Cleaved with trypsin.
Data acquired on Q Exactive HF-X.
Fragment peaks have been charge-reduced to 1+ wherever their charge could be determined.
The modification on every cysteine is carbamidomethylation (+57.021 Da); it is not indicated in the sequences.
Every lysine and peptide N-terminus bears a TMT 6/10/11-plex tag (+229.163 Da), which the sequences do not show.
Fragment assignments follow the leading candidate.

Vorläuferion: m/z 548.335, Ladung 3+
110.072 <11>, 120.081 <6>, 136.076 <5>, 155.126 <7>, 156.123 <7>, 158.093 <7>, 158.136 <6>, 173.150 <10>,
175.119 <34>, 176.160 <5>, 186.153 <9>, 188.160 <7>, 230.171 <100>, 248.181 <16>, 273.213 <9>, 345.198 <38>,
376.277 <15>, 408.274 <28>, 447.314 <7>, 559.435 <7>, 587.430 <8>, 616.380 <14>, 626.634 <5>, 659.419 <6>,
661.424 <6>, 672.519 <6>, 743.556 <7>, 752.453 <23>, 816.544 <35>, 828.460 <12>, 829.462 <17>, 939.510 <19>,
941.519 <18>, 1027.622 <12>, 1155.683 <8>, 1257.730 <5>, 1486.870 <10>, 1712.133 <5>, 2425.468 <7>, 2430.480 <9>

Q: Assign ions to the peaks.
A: 158.093 y1-NH3+ | 175.119 y1+ | 230.171 whole tag | 408.274 b3++ | 559.435 a1+ | 587.430 b1+ | 616.380 y5+ | 672.519 a2+ | 828.460 y7+ | 1027.622 b5+ | 1155.683 b6+

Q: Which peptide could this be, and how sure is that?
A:
1. KIDPDQTVIR (0.99)

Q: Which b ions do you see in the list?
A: b1, b3, b5 and b6.

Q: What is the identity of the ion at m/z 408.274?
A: mz=408.274; ion=b3++; description=the first 3 residues (KID), charge 2+